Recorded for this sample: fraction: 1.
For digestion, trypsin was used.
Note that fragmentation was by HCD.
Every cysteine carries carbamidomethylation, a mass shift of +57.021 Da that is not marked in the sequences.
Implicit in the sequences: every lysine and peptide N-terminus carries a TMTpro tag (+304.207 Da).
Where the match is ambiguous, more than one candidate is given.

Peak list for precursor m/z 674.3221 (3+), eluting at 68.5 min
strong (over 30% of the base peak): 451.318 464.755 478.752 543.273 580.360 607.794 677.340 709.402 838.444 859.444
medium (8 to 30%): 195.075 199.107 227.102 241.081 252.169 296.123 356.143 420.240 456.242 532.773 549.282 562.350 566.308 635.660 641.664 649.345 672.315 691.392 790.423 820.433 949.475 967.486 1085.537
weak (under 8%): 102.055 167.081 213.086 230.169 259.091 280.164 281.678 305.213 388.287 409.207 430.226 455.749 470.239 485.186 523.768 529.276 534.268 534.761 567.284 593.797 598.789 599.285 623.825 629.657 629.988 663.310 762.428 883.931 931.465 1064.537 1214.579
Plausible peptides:
1. DEQLS(ph)PEEEEK (confidence 0.99)
Chemical formula: C70[13C]14H136N15[15N]4O35P
Theoretical neutral mass: 2019.9535 Da
Backbone bonds with an ion: 10 of 10
Order not fixed by the main ion series: none
Explained peaks:
y1: 451.318
y2: 580.360
y3: 709.402
y4: 838.444
y5: 967.486
y6: 1064.537
y6^2: 532.773
b1: 420.240
b2: 549.282
b3: 677.340
b4: 790.423
y2-18: 562.350
y2-18^2: 281.678
y3-18: 691.392
y4-18: 820.433
y5-18: 949.475
y6-18^2: 523.768
y7-98^2: 567.284
y8-98^2: 623.825
b5-98: 859.444
b7-98: 1085.537
b8-98: 1214.579
a3: 649.345
a4: 762.428
prec-98^3: 641.664
internal PE-28: 199.107
internal PE: 227.102
internal EE-18: 241.081
internal EE: 259.091
internal PEE: 356.143
internal PEEE: 485.186
immonium E: 102.055
cleaved tag: 305.213